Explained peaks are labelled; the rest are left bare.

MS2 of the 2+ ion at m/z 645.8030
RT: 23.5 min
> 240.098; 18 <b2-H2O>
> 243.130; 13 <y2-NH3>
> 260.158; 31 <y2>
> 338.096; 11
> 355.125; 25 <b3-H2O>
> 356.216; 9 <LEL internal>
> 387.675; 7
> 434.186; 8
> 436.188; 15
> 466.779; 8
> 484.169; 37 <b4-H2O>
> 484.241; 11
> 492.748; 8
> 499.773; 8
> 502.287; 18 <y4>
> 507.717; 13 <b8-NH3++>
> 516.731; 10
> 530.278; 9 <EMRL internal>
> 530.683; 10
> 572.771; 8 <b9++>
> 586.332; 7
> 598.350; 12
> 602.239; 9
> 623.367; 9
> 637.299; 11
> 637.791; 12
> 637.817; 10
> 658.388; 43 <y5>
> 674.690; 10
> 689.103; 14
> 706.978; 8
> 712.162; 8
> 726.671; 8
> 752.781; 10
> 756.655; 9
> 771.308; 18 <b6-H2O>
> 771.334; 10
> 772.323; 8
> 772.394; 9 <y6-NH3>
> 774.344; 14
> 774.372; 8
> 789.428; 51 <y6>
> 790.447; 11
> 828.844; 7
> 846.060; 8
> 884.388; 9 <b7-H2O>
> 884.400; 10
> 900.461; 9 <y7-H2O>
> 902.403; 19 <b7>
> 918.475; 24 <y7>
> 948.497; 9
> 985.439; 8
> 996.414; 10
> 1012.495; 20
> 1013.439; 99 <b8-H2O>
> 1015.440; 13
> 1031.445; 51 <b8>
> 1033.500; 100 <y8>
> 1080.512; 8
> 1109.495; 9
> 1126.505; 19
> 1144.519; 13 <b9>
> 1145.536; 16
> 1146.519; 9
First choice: EQDEMRLELQ
Estimated probability: 99%
Also possible: -
Formula: C52H87N15O21S
Calculated mass: 1289.5922 Da
Bond coverage: 8 of 9
Measured neutral mass: 1289.591 Da

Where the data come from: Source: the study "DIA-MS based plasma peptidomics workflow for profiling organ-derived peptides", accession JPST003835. The sample originates from Mus musculus. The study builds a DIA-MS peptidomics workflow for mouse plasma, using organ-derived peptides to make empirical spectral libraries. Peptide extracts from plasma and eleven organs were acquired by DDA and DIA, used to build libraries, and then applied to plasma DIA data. Recorded for this sample: material: pancreas; extract: endogenous peptide extract. Take into account that no protease digestion was applied to these peptides. These spectra were measured on timsTOF HT.